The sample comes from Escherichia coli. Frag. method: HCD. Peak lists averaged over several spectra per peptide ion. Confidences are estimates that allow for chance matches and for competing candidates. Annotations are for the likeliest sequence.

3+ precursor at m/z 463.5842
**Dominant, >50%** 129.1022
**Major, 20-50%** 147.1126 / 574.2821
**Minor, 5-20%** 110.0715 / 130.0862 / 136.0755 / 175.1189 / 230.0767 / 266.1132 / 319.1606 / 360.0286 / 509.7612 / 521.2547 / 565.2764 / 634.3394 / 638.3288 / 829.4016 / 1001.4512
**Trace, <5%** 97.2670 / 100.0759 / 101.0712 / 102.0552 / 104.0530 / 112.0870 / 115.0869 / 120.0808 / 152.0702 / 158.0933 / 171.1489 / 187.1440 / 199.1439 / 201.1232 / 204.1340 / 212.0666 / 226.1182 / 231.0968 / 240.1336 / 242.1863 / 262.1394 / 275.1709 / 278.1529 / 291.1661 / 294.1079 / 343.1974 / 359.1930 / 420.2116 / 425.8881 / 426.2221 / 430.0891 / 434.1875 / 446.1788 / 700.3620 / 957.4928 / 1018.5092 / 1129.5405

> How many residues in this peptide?
Peptide length = 12 residues.

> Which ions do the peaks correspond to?
147.1126 (y1), 262.1394 (y2), 319.1606 (y3), 434.1875 (y4), 1018.5092 (y9), 509.7612 (y9 2+), 574.2821 (y10 2+), 638.3288 (y11 2+), 425.8881 (y11 3+), 242.1863 (b2), 129.1022 (y1-H2O), 130.0862 (y1-NH3), 1129.5405 (y10-H2O), 565.2764 (y10-H2O 2+), 359.1930 (internal-KET), 102.0552 (E immonium), 112.0870 (R-NH3 immonium), 426.2221 (y11 3+ iso1)

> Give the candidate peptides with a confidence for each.
IKETVRVEDGDK, 99%